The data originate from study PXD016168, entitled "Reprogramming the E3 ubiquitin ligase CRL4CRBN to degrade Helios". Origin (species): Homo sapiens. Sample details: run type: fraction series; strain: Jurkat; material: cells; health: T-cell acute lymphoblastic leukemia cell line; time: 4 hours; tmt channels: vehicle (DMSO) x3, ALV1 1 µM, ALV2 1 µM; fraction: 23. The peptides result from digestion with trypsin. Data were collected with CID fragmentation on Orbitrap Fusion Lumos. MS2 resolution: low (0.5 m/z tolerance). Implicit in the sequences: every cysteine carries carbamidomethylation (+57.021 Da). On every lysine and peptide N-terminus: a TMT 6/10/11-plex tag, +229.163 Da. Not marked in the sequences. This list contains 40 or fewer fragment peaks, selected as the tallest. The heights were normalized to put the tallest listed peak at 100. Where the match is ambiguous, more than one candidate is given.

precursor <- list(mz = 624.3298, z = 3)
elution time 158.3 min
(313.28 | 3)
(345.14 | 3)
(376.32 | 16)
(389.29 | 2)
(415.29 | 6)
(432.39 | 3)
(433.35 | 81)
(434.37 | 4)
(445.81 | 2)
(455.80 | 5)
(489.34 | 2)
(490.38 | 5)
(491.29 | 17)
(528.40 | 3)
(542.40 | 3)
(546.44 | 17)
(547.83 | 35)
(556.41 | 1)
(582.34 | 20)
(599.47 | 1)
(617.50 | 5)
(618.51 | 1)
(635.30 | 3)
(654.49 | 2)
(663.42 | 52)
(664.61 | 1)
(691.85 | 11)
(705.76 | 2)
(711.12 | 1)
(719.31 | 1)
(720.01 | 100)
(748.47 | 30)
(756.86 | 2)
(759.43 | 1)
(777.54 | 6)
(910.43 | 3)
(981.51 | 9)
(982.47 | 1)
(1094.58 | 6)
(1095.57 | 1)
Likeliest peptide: FCMNGAALCALGK
Confidence: 0.99
Elemental formula: C75[13C]8H137N19[15N]2O21S3
Theoretical neutral mass: 1869.9669 Da
Error: +0.4 ppm
Matched intensity: 79%
Cleavages seen: 7 of 12
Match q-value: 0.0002
Protein's organism: Homo sapiens
Residues the ladder does not order: F1-A6
Explained peaks: y1 376.32 | y2 433.35 | y3 546.44 | y4 617.50 | y5 777.54 | b6 910.43 | b6^2+ 455.80 | b7 981.51 | b7^2+ 491.29 | b8 1094.58 | b8^2+ 547.83 | b10^2+ 663.42 | b11^2+ 720.01 | y2-H2O 415.29 | y3-H2O 528.40 | b10-H2O^2+ 654.49 | y2 isotope 434.37 | y4 isotope 618.51 | b7 isotope 982.47 | b8 isotope 1095.57